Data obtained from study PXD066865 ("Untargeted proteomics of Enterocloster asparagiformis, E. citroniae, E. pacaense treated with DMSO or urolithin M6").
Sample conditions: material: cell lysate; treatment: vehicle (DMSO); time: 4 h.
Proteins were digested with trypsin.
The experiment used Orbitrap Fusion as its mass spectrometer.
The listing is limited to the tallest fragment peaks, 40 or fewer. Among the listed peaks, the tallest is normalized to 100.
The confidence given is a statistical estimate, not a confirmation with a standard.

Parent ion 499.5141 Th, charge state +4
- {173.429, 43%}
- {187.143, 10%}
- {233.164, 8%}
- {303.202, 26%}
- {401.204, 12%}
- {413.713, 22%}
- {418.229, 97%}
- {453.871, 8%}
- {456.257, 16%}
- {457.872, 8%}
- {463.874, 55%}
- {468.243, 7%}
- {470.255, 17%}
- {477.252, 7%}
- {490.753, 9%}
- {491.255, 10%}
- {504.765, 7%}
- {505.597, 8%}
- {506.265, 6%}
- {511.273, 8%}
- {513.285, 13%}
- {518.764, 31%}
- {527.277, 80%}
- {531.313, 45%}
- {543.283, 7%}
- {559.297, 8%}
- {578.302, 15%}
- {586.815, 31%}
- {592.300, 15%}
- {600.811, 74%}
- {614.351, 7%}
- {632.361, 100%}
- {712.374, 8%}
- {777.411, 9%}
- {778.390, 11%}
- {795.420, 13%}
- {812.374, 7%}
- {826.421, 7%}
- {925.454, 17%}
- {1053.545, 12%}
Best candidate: KFIADHNINFYTIDGVK
Certainty: near certain
Next best: nothing close
Modifications: none; Backbone bonds with an ion: 9 of 16; Precursor neutral mass: 1994.027 Da; Order not fixed by the main ion series: K1-H6, G15-K17
Peak assignments:
* 303.202 = y3
* 418.229 = y4
* 531.313 = y5
* 632.361 = y6
* 795.420 = y7
* 712.374 = b6
* 826.421 = b7
* 413.713 = b7++
* 470.255 = b8++
* 1053.545 = b9
* 527.277 = b9++
* 600.811 = b10++
* 401.204 = y4-NH3
* 614.351 = y6-H2O
* 777.411 = y7-H2O
* 778.390 = y7-NH3
* 518.764 = b9-NH3++
* 592.300 = b10-NH3++